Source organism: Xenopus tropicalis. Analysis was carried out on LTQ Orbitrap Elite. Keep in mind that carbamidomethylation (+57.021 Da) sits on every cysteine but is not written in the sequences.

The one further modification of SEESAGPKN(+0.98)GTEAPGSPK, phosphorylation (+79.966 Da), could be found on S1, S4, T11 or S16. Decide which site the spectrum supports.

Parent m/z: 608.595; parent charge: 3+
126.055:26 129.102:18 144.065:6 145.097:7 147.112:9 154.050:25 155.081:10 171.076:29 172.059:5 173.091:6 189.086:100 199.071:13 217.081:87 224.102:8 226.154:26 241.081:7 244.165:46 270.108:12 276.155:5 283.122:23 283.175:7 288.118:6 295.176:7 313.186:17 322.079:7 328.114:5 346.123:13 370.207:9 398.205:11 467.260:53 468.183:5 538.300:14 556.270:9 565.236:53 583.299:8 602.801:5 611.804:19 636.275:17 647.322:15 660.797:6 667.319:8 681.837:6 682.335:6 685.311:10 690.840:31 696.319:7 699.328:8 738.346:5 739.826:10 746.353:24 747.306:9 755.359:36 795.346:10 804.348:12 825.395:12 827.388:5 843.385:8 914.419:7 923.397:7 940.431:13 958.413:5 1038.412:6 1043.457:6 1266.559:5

The modification lies on S16, hence SEESAGPKN(+0.98)GTEAPGS(+79.97)PK. The assignment to S16 agrees with y5^2 at 283.122, y5 at 565.236 and y6 at 636.275, while the assignment to T11 does not. There is a fit between y5^2 at 283.122, y5 at 565.236 and y6 at 636.275 and S16, and none between y5^2 at 283.122, y5 at 565.236 and y6 at 636.275 and S4. Placement on S16 fits b2 at 217.081, y5^2 at 283.122 and y5 at 565.236; placement on S1 does not.

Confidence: very strong
Fragment assignments: 147.112 (y1); 244.165 (y2); 468.183 (y4); 565.236 (y5); 283.122 (y5^2); 636.275 (y6); 1038.412 (y10); 660.797 (y13^2); 696.319 (y14^2); 739.826 (y15^2); 804.348 (y16^2); 217.081 (b2); 346.123 (b3); 958.413 (b10); 129.102 (y1-H2O); 226.154 (y2-H2O); 313.186 (y3-H3PO4); 370.207 (y4-H3PO4); 467.260 (y5-H3PO4); 538.300 (y6-H3PO4); 747.306 (y7-H2O); 583.299 (y12-H3PO4^2); 611.804 (y13-H3PO4^2); 647.322 (y14-H3PO4^2); 690.840 (y15-H3PO4^2); 755.359 (y16-H3PO4^2); 795.346 (y16-H2O^2); 199.071 (b2-H2O); 328.114 (b3-H2O); 189.086 (a2); 155.081 (internal GP); 270.108 (internal ESA-H2O); 283.175 (internal GPK); 288.118 (internal ESA); 322.079 (internal PGS(+79.97)); 398.205 (internal GPKN(+0.98))